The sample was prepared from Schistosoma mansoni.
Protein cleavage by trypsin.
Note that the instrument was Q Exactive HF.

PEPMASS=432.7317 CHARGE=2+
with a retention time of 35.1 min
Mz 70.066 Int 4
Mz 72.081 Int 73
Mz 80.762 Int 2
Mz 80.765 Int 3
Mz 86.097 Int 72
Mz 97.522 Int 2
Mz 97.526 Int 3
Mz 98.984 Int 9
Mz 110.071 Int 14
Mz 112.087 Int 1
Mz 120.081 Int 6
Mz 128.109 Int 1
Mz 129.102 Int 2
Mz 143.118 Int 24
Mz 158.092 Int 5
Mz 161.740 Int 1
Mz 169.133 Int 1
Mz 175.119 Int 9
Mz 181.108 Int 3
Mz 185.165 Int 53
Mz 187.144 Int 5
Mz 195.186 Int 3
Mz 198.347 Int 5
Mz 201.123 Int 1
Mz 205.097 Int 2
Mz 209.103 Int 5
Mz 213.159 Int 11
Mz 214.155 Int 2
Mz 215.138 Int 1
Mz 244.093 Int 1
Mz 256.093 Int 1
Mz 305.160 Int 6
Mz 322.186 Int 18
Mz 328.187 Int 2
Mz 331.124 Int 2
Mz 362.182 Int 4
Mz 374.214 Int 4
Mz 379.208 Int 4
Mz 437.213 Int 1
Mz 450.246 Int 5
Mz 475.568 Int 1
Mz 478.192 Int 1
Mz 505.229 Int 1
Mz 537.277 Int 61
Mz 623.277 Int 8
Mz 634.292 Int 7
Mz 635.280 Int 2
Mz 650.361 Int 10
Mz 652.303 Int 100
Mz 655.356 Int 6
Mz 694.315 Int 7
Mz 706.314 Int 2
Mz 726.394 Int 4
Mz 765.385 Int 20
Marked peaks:
immonium V 72.081
immonium L/I 86.097
immonium R-NH3 112.087
immonium F 120.081
y(1)-NH3 158.092
y(1) 175.119
a(2) 185.165
internal GF 205.097
b(2) 213.159
y(2)-NH3 305.160
y(2) 322.186
b(3) 328.187
internal DSAG 331.124
y(3)-NH3 362.182
y(3) 379.208
y(4) 450.246
y(5) 537.277
y(6)-H2O 634.292
y(6)-NH3 635.280
y(6) 652.303
y(7) 765.385
Possible peptides:
- VLDSAGFR, probability 0.99
Formula: C38H61N11O12
Monoisotopic mass: 863.4501 Da
Precursor mass error: -1.5 ppm
Precursor neutral mass: 863.449 Da
Order taken from the database: none